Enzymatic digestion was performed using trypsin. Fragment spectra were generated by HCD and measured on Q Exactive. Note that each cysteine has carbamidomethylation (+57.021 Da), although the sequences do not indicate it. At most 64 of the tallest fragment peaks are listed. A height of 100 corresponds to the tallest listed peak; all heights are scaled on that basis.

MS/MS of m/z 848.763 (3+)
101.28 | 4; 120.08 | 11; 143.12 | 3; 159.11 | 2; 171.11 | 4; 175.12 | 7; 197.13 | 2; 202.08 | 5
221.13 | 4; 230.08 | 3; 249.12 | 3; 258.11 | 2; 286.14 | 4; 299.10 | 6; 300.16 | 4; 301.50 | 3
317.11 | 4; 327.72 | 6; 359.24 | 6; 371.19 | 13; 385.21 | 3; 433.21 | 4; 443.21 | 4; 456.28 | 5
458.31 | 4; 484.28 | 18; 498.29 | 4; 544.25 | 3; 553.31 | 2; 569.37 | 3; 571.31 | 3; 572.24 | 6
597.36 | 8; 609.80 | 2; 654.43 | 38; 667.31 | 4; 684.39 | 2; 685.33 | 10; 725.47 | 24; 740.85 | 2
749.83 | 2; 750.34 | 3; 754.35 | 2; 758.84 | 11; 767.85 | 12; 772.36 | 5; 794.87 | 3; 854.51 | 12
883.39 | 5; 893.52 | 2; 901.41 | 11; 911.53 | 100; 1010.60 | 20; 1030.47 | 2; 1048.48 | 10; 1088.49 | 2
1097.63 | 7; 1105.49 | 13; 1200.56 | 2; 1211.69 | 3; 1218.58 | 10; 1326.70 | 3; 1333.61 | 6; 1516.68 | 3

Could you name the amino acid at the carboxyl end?
That is arginine (R).

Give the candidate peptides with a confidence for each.
#1 TFGHELSEFGLDNSVGEAPVVAIR: 99%

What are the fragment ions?
y(1) +R 175.12, y(3) +AI 359.24, y(4) +V 458.31, y(6) +PV 654.43, y(6)++ 327.72, y(7) +A 725.47, y(8) +E 854.51, y(9) +G 911.53, y(10) +V 1010.60, y(11) +S 1097.63, y(13) +DN 1326.70, b(2) +TF 249.12, b(4) +GH 443.21, b(5) +E 572.24, b(6) +L 685.33, b(7) +S 772.36, b(8) +E 901.41, b(9) +F 1048.48, b(10) +G 1105.49, b(11) +L 1218.58, b(11)++ 609.80, b(12) +D 1333.61, b(12)++ 667.31, b(14)++ +NS 767.85, y(9)-H2O 893.52, b(7)-H2O 754.35, b(8)-H2O 883.39, b(9)-H2O 1030.47, b(10)-H2O++ 544.25, b(11)-H2O 1200.56, b(14)-H2O 1516.68, b(14)-H2O++ 758.84, a(2) 221.13, internal GL-CO 143.12, internal GL 171.11, internal PV 197.13, internal NS 202.08, internal DN 230.08, internal GEA 258.11, internal GLD 286.14, internal DNS-H2O 299.10, internal DNS 317.11, internal FGLD 433.21, imm. F 120.08

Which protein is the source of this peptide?
Protein disulfide-isomerase A3 (PDIA3, Q8JG64, Gallus gallus), residues 304 to 327.

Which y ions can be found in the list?
y1, y3, y4, y6, y7, y8, y9, y10, y11 and y13.

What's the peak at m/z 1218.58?
m/z 1218.58 = b(11); the first 11 residues (TFGHELSEFGL), charge 1+.